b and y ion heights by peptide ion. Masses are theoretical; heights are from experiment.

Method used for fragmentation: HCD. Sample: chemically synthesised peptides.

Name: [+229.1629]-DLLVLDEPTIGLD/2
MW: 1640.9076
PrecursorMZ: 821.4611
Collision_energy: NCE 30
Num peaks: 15
134.045 10 y1+
247.129 100 y2+
304.150 60 y3+
345.197 20 b1+
417.234 50 y4+
458.281 30 b2+
571.365 170 b3+
615.335 130 y6+
670.434 440 b4+
783.518 310 b5+
898.545 430 b6+
1027.587 999 b7+
1225.688 160 b9+
1338.772 20 b10+
1395.793 50 b11+

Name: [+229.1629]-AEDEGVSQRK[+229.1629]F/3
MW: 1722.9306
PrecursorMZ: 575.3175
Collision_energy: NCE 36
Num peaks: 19
166.086 40 y1+
301.207 120 b1+
340.226 30 y3++
404.256 30 y4++
430.250 170 b2+
447.772 40 y5++
523.344 350 y2+
525.817 360 y7++
545.277 999 b3+
590.338 689 y8++
601.304 90 b9++
647.851 110 y9++
674.319 320 b4+
712.373 170 y10++
731.341 809 b5+
830.409 220 b6+
917.441 70 b7+
1045.500 20 b8+
1050.626 20 y7+

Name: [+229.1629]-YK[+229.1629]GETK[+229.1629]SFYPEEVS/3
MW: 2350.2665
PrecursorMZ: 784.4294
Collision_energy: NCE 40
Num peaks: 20
106.050 307 y1+
205.118 442 y2+
334.161 38 y3+
375.749 134 b2++
393.234 346 b1+
404.260 77 b3++
468.781 327 b4++
519.305 58 b5++
560.256 154 y5+
697.934 442 b6++
741.450 749 b7++
750.491 192 b2+
807.513 58 b3+
814.984 999 b8++
896.516 749 b9++
936.555 211 b4+
945.042 38 b10++
1009.564 307 b11++
1037.603 77 b5+
1074.085 58 b12++

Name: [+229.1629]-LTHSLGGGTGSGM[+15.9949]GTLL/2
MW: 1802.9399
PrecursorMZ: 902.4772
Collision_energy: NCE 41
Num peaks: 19
132.102 40 y1+
245.186 110 y2+
343.254 889 b1+
444.302 849 b2+
476.774 430 b8++
527.298 170 b9++
555.809 290 b10++
581.361 829 b3+
599.325 170 b11++
627.836 210 b12++
668.393 999 b4+
701.353 40 b13++
781.477 400 b5+
838.498 310 b6+
895.520 220 b7+
952.541 240 b8+
1053.589 90 b9+
1110.610 90 b10+
1254.664 110 b12+

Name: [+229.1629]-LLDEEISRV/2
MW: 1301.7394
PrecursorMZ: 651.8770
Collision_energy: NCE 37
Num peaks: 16
118.086 20 y1+
274.187 40 y2+
343.254 450 b1+
361.219 70 y3+
456.338 170 b2+
474.303 220 y4+
571.365 679 b3+
593.337 250 b8++
603.346 999 y5+
700.408 300 b4+
732.389 480 y6+
829.450 649 b5+
847.416 110 y7+
942.535 180 b6+
960.500 210 y8+
1029.567 90 b7+

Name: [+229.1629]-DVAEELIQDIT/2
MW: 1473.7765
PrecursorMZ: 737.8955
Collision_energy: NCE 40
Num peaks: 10
120.066 10 y1+
233.150 20 y2+
345.197 120 b1+
444.266 140 b2+
515.303 190 b3+
644.345 310 b4+
773.388 999 b5+
886.472 460 b6+
999.556 50 b7+
1242.641 20 b9+

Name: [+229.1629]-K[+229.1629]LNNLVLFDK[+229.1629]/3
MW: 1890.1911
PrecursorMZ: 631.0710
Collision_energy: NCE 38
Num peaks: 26
294.218 40 b1++
319.689 10 y3++
350.760 60 b2++
376.276 440 y1+
407.781 170 b3++
464.803 829 b4++
491.303 240 y2+
521.345 999 b5++
570.879 739 b6++
587.428 40 b1+
627.421 270 b7++
638.371 430 y3+
700.512 10 b2+
700.955 30 b8++
751.455 470 y4+
758.469 80 b9++
814.555 20 b3+
850.524 190 y5+
928.598 60 b4+
963.608 30 y6+
1041.682 40 b5+
1077.651 10 y7+
1140.750 40 b6+
1191.693 10 y8+
1253.835 20 b7+
1304.778 10 y9+

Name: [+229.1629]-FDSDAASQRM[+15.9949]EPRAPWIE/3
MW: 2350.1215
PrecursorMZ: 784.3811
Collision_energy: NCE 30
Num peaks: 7
492.266 285 b2+
604.299 285 b9++
694.325 999 b4+
742.338 571 b11++
765.362 143 b5+
829.409 428 y14++
868.468 856 y7+